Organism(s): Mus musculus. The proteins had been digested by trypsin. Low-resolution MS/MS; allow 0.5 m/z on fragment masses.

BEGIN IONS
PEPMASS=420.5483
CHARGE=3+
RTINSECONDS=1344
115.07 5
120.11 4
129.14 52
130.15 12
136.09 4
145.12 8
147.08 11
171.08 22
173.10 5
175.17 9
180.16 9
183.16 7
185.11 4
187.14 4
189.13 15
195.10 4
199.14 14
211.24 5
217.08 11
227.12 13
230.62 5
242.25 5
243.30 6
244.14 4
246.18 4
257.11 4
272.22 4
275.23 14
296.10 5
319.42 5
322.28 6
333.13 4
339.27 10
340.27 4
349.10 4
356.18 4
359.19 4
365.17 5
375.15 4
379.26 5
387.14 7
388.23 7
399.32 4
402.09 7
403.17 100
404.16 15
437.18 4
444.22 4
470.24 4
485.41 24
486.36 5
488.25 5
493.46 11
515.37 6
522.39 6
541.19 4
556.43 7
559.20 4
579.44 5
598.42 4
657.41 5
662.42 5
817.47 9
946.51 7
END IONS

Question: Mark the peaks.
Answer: 147.08 (y1), 275.23 (y2), 485.41 (y4), 556.43 (y5), 657.41 (y6), 817.47 (y7), 946.51 (y8), 522.39 (y9^2+), 217.08 (b2), 493.46 (b9^2+), 129.14 (y1-H2O), 199.14 (b2-H2O), 296.10 (b3-H2O), 189.13 (a2), 486.36 (y4 13C)

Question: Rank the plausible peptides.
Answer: TDPEC(+57.02)TAPLKK, probability 99%

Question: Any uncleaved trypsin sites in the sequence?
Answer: Cleavage was missed after K10, for a total of 1.